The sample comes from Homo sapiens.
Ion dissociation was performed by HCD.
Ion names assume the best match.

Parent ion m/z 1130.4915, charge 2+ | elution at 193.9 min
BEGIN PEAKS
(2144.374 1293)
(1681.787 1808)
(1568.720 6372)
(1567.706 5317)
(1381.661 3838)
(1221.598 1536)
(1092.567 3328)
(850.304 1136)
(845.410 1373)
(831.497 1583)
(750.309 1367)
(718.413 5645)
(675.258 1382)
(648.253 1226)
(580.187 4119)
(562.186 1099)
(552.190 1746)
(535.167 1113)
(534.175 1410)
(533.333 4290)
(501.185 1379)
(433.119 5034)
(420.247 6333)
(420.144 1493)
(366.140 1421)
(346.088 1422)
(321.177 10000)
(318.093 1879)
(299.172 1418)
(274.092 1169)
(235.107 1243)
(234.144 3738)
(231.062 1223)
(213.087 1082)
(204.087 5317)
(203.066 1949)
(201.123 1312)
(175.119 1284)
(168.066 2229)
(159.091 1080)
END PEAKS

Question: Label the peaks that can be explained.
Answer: b2 at 203.066 | DD internal at 231.062 | y2 at 234.144 | LGQ internal at 299.172 | b3 at 318.093 | y3 at 321.177 | DDD internal at 346.088 | y4 at 420.247 | b4 at 433.119 | y5 at 533.333 | a5 at 552.190 | b5-H2O at 562.186 | b5 at 580.187 | b6-H2O at 675.258 | y7 at 718.413 | y8 at 831.497 | y10 at 1092.567 | y11 at 1221.598 | y12 at 1381.661 | y14 at 1567.706 | y14 isotope at 1568.720

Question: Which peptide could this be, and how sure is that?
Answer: SDDDFLGEC(cam)EC(cam)TLGQIVSSK
Match confidence: near certain

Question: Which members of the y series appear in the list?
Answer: y2, y3, y4, y5, y7, y8, y10, y11, y12 and y14.

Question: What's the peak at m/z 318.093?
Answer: m/z 318.093: b3, the first 3 residues (SDD), charge 1+.

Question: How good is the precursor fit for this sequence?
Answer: The expected m/z is 1130.4908, making the error +0.6 ppm.

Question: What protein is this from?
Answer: Copine-3 (CPNE3, O75131), residues 90 to 109.